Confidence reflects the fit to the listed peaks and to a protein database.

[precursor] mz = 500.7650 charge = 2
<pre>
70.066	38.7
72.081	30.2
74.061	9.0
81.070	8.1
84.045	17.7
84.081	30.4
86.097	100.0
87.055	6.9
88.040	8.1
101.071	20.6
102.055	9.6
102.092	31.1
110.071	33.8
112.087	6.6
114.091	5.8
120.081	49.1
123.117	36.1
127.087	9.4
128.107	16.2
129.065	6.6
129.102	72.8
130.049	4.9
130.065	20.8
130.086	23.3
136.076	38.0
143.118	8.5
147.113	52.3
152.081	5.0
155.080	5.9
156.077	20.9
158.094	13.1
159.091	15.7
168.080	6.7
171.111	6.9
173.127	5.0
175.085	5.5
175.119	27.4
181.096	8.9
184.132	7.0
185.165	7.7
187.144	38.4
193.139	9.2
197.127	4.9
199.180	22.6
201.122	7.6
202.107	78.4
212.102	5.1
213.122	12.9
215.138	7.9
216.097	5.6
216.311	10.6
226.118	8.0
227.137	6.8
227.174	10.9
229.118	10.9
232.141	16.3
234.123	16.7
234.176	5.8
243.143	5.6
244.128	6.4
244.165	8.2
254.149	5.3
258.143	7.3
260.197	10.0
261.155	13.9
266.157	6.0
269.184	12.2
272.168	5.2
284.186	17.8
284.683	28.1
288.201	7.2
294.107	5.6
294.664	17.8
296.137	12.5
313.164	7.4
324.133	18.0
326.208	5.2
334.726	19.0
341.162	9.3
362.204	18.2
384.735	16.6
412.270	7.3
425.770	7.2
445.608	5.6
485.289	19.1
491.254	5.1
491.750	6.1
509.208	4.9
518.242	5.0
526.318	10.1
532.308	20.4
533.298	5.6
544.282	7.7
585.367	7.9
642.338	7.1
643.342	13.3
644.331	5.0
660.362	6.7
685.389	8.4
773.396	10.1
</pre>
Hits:
1. (+26)-QWQGITNK (confidence 85%)
2. something unlisted (confidence 15%)
Modifications: an acetaldehyde adduct on the N-terminus; Monoisotopic mass: 999.5138 Da; Precursor error: +1.7 ppm; Backbone bonds with an ion: 6 of 7; Organism: Mus musculus; Residues whose order the peaks leave open: G4-I5
Peak annotations: 86.097 imm L/I, 129.102 y1-H2O+, 147.113 y1+, 84.081 imm K-NH3, 130.086 y1-NH3+, 101.071 imm Q, 532.308 y5+, 362.204 y3+, 324.133 b2-NH3+, 84.045 imm Q-NH3, 159.091 imm W, 261.155 y2+, 643.342 y6-NH3+, 127.087 a1+, 341.162 b2+, 74.061 imm T, 313.164 a2+, 258.143 y5-NH3++, 87.055 imm N, 660.362 y6+, 244.128 y2-NH3+, 491.750 prec-H2O++, 155.080 b1+, 243.143 y2-H2O+, 509.208 b4-NH3+

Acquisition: Sample organism: Mus musculus. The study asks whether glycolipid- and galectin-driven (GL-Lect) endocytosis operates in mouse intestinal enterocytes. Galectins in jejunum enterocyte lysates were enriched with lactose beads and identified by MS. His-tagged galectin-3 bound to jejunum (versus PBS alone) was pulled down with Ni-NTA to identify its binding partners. Conditions of this sample: strain: C57BL/6; material: jejunum enterocytes. The digest was prepared with trypsin. Fragmented using HCD.